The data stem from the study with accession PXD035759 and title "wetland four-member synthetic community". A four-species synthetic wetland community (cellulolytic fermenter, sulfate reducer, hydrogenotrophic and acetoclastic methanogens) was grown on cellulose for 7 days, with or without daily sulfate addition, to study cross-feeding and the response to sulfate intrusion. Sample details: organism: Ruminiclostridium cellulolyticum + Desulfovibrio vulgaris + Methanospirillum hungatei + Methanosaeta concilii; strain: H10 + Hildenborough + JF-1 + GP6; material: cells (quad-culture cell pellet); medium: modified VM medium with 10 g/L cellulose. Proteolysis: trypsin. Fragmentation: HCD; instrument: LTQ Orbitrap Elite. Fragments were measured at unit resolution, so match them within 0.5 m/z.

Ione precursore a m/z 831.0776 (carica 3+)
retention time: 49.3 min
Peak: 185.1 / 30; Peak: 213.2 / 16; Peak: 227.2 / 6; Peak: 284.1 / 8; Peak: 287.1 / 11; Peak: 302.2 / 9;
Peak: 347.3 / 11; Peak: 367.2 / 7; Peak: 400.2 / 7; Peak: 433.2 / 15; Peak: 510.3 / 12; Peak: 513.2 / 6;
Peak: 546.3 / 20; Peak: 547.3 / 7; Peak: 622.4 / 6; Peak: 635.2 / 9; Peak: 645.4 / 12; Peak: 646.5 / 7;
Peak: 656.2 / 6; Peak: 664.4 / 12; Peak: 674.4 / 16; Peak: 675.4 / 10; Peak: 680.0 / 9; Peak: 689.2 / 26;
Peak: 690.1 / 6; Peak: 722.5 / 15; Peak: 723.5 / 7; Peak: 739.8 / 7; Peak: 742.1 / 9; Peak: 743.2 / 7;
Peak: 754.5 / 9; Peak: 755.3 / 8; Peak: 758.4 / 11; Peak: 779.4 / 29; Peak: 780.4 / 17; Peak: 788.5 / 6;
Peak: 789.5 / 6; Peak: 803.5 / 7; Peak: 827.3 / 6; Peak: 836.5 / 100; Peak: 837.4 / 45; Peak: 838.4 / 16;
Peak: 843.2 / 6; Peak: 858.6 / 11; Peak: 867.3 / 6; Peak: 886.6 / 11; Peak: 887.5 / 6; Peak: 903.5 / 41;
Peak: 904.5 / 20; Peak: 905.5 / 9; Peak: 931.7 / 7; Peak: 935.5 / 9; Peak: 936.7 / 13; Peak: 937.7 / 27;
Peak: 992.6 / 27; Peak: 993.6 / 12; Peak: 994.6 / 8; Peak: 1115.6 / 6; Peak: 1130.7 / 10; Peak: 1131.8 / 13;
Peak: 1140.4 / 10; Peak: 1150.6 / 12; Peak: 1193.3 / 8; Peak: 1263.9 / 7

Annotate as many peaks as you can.
y(3) at 347.3; y(4) at 510.3; y(6) at 722.5; y(7) at 779.4; y(8) at 836.5; y(9) at 935.5; y(10) at 992.6; y(12) at 1150.6; y(14)++ at 689.2; y(17)++ at 803.5; y(18)++ at 867.3; y(23)++ at 1140.4; b(2) at 213.2; b(4) at 367.2; b(6) at 645.4; b(7) at 758.4; b(8) at 886.6; b(11) at 1115.6; y(14)-H2O++ at 680.0; a(2) at 185.1; a(8) or y(18)-H2O++ at 858.6; b(6) M+1 at 646.5; y(6) M+1 at 723.5; y(7) M+1 at 780.4; y(8) M+1 at 837.4; b(8) M+1 at 887.5; y(10) M+1 at 993.6

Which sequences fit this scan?
VIPGFMIQGGDPEGTGVGGPDYSIK, confident